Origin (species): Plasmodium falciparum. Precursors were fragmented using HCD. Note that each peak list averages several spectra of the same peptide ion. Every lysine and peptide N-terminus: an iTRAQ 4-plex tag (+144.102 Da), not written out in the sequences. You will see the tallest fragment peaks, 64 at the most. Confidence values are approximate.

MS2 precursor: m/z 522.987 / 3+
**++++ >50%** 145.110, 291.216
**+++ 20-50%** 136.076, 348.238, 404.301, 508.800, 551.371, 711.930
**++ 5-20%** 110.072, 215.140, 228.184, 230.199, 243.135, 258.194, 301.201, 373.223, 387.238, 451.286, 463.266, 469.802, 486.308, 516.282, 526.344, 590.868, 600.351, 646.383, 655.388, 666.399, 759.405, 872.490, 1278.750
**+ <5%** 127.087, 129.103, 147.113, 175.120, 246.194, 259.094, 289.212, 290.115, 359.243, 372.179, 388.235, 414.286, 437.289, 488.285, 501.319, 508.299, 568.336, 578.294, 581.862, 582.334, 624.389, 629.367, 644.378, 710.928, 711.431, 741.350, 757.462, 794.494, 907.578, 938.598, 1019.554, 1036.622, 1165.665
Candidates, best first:
1) IEELKDFLK, 0.99
Elemental formula: C65[13C]9H123N14[15N]3O19
Monoisotopic mass: 1565.9394 Da
Explained intensity: 66%
Bond coverage: 8 of 8
Order taken from the database: none
Annotation: 145.11: intact tag, 215.14: EL-CO internal, 230.20: a1, 243.14: EL internal, 258.19: b1, 259.09: EE internal, 291.22: y1, 359.24: a2, 372.18: EEL internal, 387.24: b2, 388.24: KD internal, 404.30: y2, 451.29: b5++, 469.80: y5++, 488.29: a3, 501.32: LKD internal, 508.80: b6++, 516.28: b3, 526.34: y6++, 551.37: y3, 581.86: y7-H2O++, 582.33: b7++, 590.87: y7++, 629.37: b4, 644.38: EELK internal, 646.38: y8-H2O++, 655.39: y8++, 666.40: y4, 938.60: y5